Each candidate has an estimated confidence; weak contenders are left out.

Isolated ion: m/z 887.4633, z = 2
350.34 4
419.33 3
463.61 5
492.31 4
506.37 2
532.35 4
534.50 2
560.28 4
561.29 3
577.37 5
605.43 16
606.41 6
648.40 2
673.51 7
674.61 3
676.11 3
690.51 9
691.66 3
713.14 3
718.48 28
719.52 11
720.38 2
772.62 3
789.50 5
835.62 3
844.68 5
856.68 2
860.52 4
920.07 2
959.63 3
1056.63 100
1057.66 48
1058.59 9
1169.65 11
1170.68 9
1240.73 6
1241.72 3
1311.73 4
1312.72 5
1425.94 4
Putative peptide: YWIAALPVADDNVAAGK 99%
Molecular formula: C82H124N20O24
Theoretical neutral mass: 1772.9097 Da
Precursor mass error: +1.3 ppm
Matched intensity: 78%
Bonds covered: 7 of 16
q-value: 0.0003
Order not fixed by the main ion series: Y1-W2, I3-A4, D10-K17
Annotation: 350.34 = b2; 506.37 = a4; 534.50 = b4; 577.37 = a5; 605.43 = b5; 606.41 = b5 isotope; 690.51 = a6; 713.14 = y15++; 718.48 = b6; 719.52 = b6 isotope; 789.50 = y8; 860.52 = y9; 959.63 = y10; 1056.63 = y11; 1057.66 = y11 isotope; 1169.65 = y12; 1170.68 = y12 isotope; 1240.73 = y13; 1241.72 = y13 isotope; 1312.72 = b12-NH3

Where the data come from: Species listed for the study: Triticum aestivum and [Pennisetum] glaucum subsp. monodii. The sample: extract: total protein, SDS-PAGE pre-fractionated, in-gel tryptic digest. Enzyme: trypsin. Acquisition details: instrument LTQ Orbitrap Elite, fragmentation CID. Fragment m/z values are accurate only to about 0.5.